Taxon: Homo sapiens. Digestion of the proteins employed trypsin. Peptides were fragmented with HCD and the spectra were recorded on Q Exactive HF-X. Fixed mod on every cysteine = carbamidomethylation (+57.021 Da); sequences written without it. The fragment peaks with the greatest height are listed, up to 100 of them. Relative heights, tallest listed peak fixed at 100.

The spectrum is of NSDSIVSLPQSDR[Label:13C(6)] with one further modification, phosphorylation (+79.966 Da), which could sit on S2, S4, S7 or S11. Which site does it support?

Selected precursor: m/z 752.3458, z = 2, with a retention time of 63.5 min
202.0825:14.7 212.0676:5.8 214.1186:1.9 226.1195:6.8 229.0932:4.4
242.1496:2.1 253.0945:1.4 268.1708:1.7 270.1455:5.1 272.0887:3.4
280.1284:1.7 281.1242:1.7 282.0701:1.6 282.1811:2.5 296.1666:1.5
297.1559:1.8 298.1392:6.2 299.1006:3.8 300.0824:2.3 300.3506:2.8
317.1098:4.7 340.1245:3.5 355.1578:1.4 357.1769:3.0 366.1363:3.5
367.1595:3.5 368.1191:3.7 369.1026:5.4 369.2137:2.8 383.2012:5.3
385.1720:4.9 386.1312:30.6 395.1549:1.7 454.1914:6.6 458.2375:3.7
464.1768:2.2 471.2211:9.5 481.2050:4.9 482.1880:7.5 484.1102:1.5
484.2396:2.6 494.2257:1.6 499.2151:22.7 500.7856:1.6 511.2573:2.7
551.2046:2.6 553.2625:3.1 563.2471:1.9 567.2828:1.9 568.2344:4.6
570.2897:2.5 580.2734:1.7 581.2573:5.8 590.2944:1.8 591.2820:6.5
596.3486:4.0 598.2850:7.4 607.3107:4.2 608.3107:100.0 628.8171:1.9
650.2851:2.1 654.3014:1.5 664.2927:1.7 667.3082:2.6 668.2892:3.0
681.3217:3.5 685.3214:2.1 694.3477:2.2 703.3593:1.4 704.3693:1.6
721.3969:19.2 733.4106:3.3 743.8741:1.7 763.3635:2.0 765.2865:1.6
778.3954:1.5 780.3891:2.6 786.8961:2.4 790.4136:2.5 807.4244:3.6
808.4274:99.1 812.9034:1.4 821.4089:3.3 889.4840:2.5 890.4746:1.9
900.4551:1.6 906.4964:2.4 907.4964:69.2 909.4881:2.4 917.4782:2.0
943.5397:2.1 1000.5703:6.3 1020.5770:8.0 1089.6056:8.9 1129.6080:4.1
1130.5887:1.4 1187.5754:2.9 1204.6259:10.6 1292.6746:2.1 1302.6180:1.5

The modification sits at S4, so the peptide is NSDS[Phospho]IVSLPQSDR[Label:13C(6)]. When tested against b2 at 202.0825, b3 at 317.1098 and y10 at 1187.5754, the placement at S4 holds and the placement at S2 does not. When tested against y7 at 808.4274, y8 at 907.4964 and y9 at 1020.5770, the placement at S4 holds and the placement at S7 does not. S4 fits y5 at 608.3107, y7 at 808.4274 and y8 at 907.4964; the alternative, S11, fails to.

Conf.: 0.99
Marked peaks: 202.0825 [b2], 226.1195 [int PQ], 296.1666 [y2], 299.1006 [b3-H2O], 300.0824 [b3-NH3], 317.1098 [b3], 383.2012 [y3], 386.1312 [b4-H3PO4], 484.1102 [b4], 494.2257 [y4-NH3], 499.2151 [b5-H3PO4], 511.2573 [y4], 590.2944 [y5-H2O], 591.2820 [y5-NH3], 598.2850 [b6-H3PO4], 608.3107 [y5], 685.3214 [b7-H3PO4], 703.3593 [parent-H3PO4++], 704.3693 [y6-NH3], 721.3969 [y6], 765.2865 [b7-H2O], 790.4136 [y7-H2O], 808.4274 [y7], 889.4840 [y8-H2O], 890.4746 [y8-NH3], 907.4964 [y8], 1020.5770 [y9], 1089.6056 [y10-H3PO4], 1187.5754 [y10], 1204.6259 [y11-H3PO4]